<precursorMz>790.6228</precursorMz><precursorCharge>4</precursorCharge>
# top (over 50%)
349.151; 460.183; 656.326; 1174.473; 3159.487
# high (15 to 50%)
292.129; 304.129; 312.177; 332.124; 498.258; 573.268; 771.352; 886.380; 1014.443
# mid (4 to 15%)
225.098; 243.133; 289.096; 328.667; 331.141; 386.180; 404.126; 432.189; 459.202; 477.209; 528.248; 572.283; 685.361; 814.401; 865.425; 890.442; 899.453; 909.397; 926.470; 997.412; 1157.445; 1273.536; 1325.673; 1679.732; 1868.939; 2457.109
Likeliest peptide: QGYQLIEGNQVLHSFTAVC(cam)QDDGTWHR
Estimated confidence: 90%
Error: -0.2 ppm
Explained intensity: 95%
Bonds covered: 12 of 26
Organism: Homo sapiens
Residues whose order the peaks leave open: Q1-Y3, E7-H13, S14-A17, G23-T24, H26-R27
Ions assigned: 312.177 (y2 +HR) | 498.258 (y3 +W) | 656.326 (y5 +GT) | 328.667 (y5(2+)) | 771.352 (y6 +D) | 386.180 (y6(2+)) | 886.380 (y7 +D) | 1014.443 (y8 +Q) | 1174.473 (y9 +C(cam)) | 1273.536 (y10 +V) | 1679.732 (y14) | 2457.109 (y21) | 349.151 (b3 +QGY) | 477.209 (b4 +Q) | 997.412 (y8-NH3) | 1157.445 (y9-NH3) | 331.141 (b3-H2O) | 332.124 (b3-NH3) | 459.202 (b4-H2O) | 460.183 (b4-NH3) | 572.283 (b5-H2O) | 573.268 (b5-NH3) | 685.361 (b6-H2O) | 814.401 (b7-H2O) | 1325.673 (b12-H2O) | 899.453 (b16-H2O(2+)) | 1868.939 (b17-H2O) | 3159.487 (parent) | 225.098 (int HS) | 243.133 (int IE) | 289.096 (int C(cam)Q) | 292.129 (int YQ) | 404.126 (int C(cam)QD) | 432.189 (int TAVC(cam))

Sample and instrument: The sample was prepared from Homo sapiens. Experimental condition: material: cerebrospinal fluid. The peptides come from proteins digested with trypsin. Source instrument: Q Exactive. Fragment m/z values are singly charged equivalents where a charge could be assigned, and as recorded otherwise.